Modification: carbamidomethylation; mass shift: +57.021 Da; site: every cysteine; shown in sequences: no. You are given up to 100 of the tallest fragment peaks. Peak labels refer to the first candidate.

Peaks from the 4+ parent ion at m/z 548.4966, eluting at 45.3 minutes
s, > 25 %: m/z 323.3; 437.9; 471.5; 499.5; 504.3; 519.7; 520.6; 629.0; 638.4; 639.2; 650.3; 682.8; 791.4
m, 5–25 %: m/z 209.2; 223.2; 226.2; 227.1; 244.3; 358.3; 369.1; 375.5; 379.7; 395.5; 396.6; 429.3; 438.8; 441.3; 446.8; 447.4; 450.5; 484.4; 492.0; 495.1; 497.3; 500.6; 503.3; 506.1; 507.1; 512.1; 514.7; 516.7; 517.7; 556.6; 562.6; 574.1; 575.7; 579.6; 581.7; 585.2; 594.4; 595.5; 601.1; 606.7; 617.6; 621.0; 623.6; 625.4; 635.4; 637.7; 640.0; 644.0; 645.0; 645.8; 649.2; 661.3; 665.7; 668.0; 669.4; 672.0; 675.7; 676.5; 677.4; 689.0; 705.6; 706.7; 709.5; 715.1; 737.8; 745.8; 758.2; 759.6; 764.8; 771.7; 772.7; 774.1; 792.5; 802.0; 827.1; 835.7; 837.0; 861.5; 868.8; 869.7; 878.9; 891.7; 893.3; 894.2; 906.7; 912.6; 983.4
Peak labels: 323.3 (y5²⁺); 471.5 (y11³⁺); 519.7 (y13³⁺); 650.3 (y16³⁺); 709.5 (b12²⁺); 835.7 (y14²⁺); 861.5 (y7)
Peptide call: DKMM[Oxidation]NGSHYSYSENRVEK, possible, 55%; or DKM[Oxidation]MNGSHYSYSENRVEK, possible, 40%
Too few site-determining ions to place the modification firmly.
Protein: Parkinson disease protein 7 homolog (PARK7, Q5E946) | Position in protein: 131-148 | Species: Bos taurus

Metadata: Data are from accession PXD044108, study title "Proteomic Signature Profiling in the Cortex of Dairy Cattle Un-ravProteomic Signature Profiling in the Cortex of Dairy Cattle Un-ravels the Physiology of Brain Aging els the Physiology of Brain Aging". Organism(s): Bos taurus. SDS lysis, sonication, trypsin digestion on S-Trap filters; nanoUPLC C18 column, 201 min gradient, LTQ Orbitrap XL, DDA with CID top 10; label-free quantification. Recorded for this sample: material: brain cortex; health: healthy; treatment: adult (7-12 years). The proteins had been digested by trypsin. Precursors were fragmented using CID. Fragment m/z values are accurate only to about 0.5.